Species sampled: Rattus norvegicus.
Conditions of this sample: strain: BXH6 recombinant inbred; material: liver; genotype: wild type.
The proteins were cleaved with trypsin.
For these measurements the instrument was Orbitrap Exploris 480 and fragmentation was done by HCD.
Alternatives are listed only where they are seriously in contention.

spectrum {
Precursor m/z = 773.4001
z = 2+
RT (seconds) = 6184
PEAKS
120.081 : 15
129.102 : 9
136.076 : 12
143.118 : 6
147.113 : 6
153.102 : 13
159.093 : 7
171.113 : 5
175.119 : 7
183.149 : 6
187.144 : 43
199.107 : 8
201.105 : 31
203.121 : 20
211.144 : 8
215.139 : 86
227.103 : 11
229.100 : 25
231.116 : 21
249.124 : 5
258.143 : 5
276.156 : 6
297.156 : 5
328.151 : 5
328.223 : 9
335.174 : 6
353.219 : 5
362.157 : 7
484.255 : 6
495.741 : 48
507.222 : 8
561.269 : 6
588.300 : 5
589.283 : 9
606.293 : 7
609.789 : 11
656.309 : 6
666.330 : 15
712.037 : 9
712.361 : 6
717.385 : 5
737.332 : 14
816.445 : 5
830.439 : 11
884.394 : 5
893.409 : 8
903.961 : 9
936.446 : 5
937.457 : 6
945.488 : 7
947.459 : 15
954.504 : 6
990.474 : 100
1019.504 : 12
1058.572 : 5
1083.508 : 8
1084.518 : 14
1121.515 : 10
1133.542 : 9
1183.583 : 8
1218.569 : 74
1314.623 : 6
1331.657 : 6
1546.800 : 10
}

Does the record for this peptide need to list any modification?
The answer is no.

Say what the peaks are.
[(147.113, "y1"), (335.174, "y3"), (507.222, "y5"), (606.293, "y6"), (737.332, "y7"), (990.474, "y10"), (495.741, "y10^2"), (1121.515, "y11"), (1218.569, "y12"), (609.789, "y12^2"), (1331.657, "y13"), (666.330, "y13^2"), (215.139, "b2"), (328.223, "b3"), (129.102, "y1-H2O"), (1314.623, "y13-NH3"), (187.144, "a2"), (183.149, "int(LP-CO)"), (201.105, "int(PM-CO)"), (203.121, "int(VM-CO)"), (211.144, "int(LP)"), (229.100, "int(PM)"), (231.116, "int(VM)")]

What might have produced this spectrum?
TLLPMPGVMVGDMGK [99%]

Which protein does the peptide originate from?
Peroxisomal acyl-coenzyme A oxidase 3 (Acox3, Q63448), residues 235 to 249.

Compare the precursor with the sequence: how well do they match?
Calculated m/z: 773.3955; error: +5.9 ppm.